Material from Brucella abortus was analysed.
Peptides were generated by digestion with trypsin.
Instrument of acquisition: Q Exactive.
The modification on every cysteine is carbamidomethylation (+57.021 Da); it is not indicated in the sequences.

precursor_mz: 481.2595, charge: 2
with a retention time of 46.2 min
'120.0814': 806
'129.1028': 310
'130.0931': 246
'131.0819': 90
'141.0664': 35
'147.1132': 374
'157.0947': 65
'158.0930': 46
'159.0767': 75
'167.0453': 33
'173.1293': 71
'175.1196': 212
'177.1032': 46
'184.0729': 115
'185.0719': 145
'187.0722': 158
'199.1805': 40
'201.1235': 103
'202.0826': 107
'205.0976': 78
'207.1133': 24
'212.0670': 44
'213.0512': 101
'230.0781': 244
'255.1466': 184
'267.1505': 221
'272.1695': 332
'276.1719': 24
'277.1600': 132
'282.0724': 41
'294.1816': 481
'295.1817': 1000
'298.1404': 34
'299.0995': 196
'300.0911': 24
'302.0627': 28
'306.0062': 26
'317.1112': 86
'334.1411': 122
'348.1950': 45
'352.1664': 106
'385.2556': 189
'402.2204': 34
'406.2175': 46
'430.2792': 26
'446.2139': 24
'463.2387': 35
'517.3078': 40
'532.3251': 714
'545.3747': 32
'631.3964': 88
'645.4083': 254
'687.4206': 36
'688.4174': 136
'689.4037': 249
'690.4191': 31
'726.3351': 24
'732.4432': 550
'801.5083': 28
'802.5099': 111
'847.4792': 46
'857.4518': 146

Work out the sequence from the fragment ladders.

At charge 2+, a precursor m/z of 481.2595 gives a neutral mass of 960.504 Da.

y series read C-terminus first; origin at water plus a proton (19.018):
y1 175.1196: +156.1018 = R
y2 272.1695: +97.0499 = P
y3 385.2556: +113.0861 = L/I
y4 532.3251: +147.0695 = F
y5 645.4083: +113.0832 = L/I
y6 732.4432: +87.0349 = S
y7 847.4792: +115.0360 = D
The whole peptide (MH+) lies 114.03 above the last y ion, matching N

With a proton (1.007) as the starting point, the b ladder from the N-terminus reads:
b2 230.0781: +229.0708 = a gap (could be D + N, in either order)
b3 317.1112: +87.0331 = S

Peptide: NDSLFIPR | calculated mass: 960.503 Da. The masses do not tell L from I, so that choice is not read from the ladders.

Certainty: very strong
Fragment annotation: {"imm. F": 120.0814, "y1-NH3": 158.0930, "internal SL-CO": 173.1293, "y1": 175.1196, "internal SL": 201.1235, "a2": 202.0826, "b2-H2O": 212.0670, "b2-NH3": 213.0512, "b2": 230.0781, "y2-NH3": 255.1466, "y2": 272.1695, "b3-H2O": 299.0995, "b3": 317.1112, "internal SLF": 348.1950, "y3": 385.2556, "y4": 532.3251, "y5": 645.4083, "y6": 732.4432, "y7": 847.4792}